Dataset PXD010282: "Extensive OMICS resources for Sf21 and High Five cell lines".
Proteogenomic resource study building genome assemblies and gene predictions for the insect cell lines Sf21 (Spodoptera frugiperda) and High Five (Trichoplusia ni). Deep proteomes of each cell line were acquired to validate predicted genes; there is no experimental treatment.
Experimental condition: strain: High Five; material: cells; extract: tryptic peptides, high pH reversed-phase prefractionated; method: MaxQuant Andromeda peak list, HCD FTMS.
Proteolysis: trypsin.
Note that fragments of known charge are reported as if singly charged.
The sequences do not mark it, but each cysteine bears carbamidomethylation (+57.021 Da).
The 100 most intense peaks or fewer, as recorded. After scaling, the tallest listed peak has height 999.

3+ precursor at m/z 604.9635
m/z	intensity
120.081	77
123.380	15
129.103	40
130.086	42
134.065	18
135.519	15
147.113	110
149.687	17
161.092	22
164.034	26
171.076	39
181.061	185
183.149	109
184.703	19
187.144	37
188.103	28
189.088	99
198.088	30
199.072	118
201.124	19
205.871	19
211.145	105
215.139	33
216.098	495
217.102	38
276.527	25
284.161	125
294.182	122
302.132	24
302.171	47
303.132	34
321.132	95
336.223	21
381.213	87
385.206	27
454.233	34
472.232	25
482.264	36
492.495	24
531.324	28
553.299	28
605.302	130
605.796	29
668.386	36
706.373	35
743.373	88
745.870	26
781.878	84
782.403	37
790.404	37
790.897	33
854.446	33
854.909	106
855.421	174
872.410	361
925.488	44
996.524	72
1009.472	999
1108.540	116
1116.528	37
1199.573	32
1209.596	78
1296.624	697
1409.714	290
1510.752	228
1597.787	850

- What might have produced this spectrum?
  SQSTLSTVHENFTSFK, probability 99%

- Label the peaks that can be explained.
  - 120.081: F immonium
- 129.103: y(1)-H2O
- 130.086: y(1)-NH3
- 147.113: y(1)
- 161.092: internal ST-CO
- 171.076: internal ST-H2O
- 187.144: internal TL-CO
- 188.103: a(2)
- 189.088: internal ST
- 198.088: b(2)-H2O
- 199.072: b(2)-NH3
- 201.124: internal LS
- 215.139: internal TL
- 216.098: b(2)
- 217.102: b(2) 13C
- 284.161: internal STL-H2O
- 294.182: y(2)
- 302.171: internal STL
- 303.132: b(3)
- 381.213: y(3)
- 482.264: y(4)
- 743.373: y(6)
- 790.404: y(14)-H2O++
- 854.909: y(15)-NH3++
- 872.410: y(7)
- 1009.472: y(8)
- 1108.540: y(9)
- 1209.596: y(10)
- 1296.624: y(11)
- 1409.714: y(12)
- 1510.752: y(13)
- 1597.787: y(14)

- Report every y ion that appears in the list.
  y1, y2, y3, y4, y6, y7, y8, y9, y10, y11, y12, y13 and y14.